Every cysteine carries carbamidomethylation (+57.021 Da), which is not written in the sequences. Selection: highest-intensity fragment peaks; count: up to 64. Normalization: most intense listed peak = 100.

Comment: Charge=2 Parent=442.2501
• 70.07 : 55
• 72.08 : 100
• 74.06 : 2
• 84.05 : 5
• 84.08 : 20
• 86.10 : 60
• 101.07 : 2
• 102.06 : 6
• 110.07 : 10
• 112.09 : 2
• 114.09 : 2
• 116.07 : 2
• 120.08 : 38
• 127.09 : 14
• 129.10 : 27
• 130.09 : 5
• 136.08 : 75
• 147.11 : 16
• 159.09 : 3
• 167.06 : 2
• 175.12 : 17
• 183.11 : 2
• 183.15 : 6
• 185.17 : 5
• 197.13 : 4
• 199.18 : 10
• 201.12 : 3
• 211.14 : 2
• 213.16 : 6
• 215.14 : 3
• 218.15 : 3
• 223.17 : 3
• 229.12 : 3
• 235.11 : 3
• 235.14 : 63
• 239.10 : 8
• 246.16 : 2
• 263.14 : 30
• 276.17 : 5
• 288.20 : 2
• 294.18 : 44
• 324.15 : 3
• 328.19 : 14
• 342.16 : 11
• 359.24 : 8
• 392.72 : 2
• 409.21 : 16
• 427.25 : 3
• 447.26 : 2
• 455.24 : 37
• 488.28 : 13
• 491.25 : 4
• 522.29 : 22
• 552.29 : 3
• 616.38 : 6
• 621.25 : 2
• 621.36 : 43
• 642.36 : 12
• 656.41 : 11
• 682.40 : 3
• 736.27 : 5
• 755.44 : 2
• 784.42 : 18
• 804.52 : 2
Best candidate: VYVLDFK
Conf.: high
Also possible: nothing close
PTMs: none; Elemental formula: C44H66N8O11; Mass error: +0.6 ppm; Matched intensity: 68%; Bond coverage: 6 of 6; Neutral mass: 882.486 Da
Fragment assignments:
ion	m/z
imm V	72.08
imm Y	136.08
a2	235.14
imm L/I	86.10
y2	294.18
y5	621.36
imm F	120.08
b2	263.14
y1-H2O	129.10
y4	522.29
imm K-NH3	84.08
y6	784.42
y1	147.11
y3	409.21
int VLD	328.19
int VL	213.16
y1-NH3	130.09
y2-H2O	276.17
int VL-CO	185.17
int YVLD	491.25
int LD	229.12
int LD-CO	201.12
y6(2+)	392.72

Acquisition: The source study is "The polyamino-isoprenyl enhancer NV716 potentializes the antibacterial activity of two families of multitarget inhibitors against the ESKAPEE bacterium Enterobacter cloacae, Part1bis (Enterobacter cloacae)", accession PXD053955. Sample organism: Enterobacter cloacae. Recorded for this sample: strain: ATCC 23355; material: cell lysate; extract: streptavidin enrichment of click-labelled proteins. Protein digestion was performed with trypsin. Instrument for these spectra: Q Exactive Plus. Fragment peaks have been charge-reduced to 1+ wherever their charge could be determined.